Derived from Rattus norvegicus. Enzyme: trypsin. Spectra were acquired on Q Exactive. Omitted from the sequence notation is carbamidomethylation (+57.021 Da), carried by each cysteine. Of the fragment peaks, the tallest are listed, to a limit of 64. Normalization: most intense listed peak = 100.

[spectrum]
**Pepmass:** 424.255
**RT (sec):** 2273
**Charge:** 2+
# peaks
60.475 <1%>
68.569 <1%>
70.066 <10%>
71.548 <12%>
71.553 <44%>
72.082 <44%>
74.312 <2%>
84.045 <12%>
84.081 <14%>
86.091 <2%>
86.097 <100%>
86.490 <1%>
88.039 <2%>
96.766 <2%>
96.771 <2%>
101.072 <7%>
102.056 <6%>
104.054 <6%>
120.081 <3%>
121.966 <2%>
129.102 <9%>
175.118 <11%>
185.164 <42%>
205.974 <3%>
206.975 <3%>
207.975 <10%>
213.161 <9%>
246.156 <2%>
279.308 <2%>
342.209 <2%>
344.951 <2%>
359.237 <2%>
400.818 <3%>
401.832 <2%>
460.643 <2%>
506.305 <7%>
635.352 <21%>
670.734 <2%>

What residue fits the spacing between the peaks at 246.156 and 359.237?
Subtraction gives 113.081, which matches the residue mass of leucine or isoleucine (L/I) (113.084).

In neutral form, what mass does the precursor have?
The neutral mass is 846.495 Da, from (m/z − 1.00728) × 2.

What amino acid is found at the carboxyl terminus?
It is arginine (R).

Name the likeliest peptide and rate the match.
1. VLFELAR - very likely

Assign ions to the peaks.
ion	m/z
imm. V	72.08
imm. E-H2O	84.05
imm. L/I	86.10
imm. E	102.06
imm. F	120.08
y1	175.12
a2	185.16
b2	213.16
y2	246.16
y3-NH3	342.21
y3	359.24
y5	635.35

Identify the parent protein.
Katanin p60 ATPase-containing subunit A-like 2 (Katnal2, A0ABK0LWX3), residues 338 to 344; number of other genes with the same peptide: 1.

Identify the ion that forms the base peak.
m/z 86.097 is imm. L/I: the immonium ion of leucine or isoleucine.

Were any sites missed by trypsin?
Zero missed sites.